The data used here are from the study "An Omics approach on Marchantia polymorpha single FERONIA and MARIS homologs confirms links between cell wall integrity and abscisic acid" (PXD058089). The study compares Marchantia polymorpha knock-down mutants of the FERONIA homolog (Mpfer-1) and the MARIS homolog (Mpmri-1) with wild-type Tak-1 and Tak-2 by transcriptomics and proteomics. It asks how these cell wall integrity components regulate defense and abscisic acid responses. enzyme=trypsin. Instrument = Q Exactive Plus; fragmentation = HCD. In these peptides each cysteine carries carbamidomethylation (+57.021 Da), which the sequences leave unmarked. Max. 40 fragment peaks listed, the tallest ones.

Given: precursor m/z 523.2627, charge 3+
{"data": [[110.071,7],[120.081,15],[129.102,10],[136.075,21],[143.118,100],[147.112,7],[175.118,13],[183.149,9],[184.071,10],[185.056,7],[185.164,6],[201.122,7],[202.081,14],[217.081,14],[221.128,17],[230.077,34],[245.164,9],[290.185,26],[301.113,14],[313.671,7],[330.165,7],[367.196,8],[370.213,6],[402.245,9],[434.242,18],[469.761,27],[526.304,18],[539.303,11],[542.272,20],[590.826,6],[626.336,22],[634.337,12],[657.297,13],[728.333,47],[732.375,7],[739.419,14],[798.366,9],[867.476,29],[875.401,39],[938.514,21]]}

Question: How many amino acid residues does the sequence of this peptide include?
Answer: Length: 16 residues.

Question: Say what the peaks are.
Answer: 175.118 is y1, 402.245 is y4, 539.303 is y5, 626.336 is y6, 313.671 is y6++, 739.419 is y7, 370.213 is y7++, 867.476 is y9, 434.242 is y9++, 938.514 is y10, 469.761 is y10++, 526.304 is y11++, 590.826 is y12++, 634.337 is y13++, 230.077 is b2, 301.113 is b3, 202.081 is a2, 201.122 is internal LS, 217.081 is internal SE, 330.165 is internal SEL, 110.071 is Imm-H

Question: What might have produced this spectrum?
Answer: NDASELAGALSHGVAR - 0.90